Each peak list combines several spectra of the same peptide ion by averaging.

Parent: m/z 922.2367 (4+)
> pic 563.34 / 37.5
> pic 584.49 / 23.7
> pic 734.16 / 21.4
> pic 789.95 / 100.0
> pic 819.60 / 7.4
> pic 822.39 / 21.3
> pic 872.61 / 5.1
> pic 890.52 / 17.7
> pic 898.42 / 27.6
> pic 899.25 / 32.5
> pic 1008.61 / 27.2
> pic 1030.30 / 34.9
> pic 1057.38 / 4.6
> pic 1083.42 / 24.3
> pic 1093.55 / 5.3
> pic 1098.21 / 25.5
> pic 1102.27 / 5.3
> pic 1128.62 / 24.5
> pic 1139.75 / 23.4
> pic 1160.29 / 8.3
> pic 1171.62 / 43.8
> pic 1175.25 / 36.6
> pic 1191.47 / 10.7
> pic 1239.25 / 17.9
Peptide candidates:
1. [iTRAQ8plex]-K[iTRAQ8plex]FALVGIGAIGC[Carbamidomethyl]SPNALAQGSQDGTTC[Carbamidomethyl]VER (strong)
Modified residues: an iTRAQ 8-plex tag on the N-terminus, an iTRAQ 8-plex tag on K1, carbamidomethylation on C12 and carbamidomethylation on C27; Matched intensity: 56%; Backbone bonds with an ion: 7 of 29; Protein: GDSL esterase/lipase At1g29660 (At1g29660, Q9C7N5); Location: 214-243; Species: Arabidopsis thaliana
Interpreted peaks:
563.34	y(4)
822.39	y(7)
584.49	b(5) 2+
789.95	b(10) 2+
898.42	b(12) 2+
1083.42	b(16) 2+
1239.25	b(19) 2+
1191.47	y(11)-H2O
1102.27	y(21)-H2O 2+
1139.75	b(17) 2+ or a(5)
1175.25	y(23) 2+ or b(18) 2+

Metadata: The biological source of the sample is Arabidopsis thaliana. Fragmentation was done with CID. MS2 resolution: low (0.5 m/z tolerance).